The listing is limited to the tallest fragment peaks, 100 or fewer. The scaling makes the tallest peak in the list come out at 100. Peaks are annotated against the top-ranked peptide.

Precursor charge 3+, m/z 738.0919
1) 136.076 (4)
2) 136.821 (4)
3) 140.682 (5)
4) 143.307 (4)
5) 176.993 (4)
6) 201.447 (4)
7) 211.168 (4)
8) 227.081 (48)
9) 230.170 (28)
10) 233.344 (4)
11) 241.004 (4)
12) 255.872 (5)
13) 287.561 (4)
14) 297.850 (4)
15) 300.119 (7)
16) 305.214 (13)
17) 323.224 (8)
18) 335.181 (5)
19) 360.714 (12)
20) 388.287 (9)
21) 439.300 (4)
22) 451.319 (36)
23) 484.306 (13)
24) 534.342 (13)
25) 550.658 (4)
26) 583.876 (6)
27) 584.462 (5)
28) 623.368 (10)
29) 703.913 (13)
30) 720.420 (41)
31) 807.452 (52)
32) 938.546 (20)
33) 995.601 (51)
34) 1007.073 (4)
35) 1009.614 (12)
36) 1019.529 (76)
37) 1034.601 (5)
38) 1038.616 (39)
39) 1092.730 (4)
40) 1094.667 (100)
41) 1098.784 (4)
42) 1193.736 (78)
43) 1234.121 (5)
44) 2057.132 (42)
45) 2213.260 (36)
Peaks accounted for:
451.319 y1
623.368 y3
720.420 y4
360.714 y4^2+
807.452 y5
1019.529 y7
995.601 b3
1094.667 b4
1193.736 b5
300.119 internal PDS
305.214 whole tag
Rank 1: [+304.2071]-EK[+304.2071]EVVPDSPGDK[+304.2071]
Probability correct: 99%
Alternative assignments: none
Elemental formula: C79[13C]21H165N17[15N]6O31 | Precursor error: -1.3 ppm | Cleavages seen: 7 of 11 | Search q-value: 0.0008 | Measured neutral mass: 2211.254 Da | Residues whose order the peaks leave open: E1-E3, P6-D7, G10-D11

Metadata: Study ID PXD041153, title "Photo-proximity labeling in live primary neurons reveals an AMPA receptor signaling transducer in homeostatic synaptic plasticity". The sample is from Rattus norvegicus. Protease for the digest: trypsin. The measurements were made on Orbitrap Exploris 480. Peaks come from MaxQuant's processed lists, in which most multiply charged fragments are given as 1+.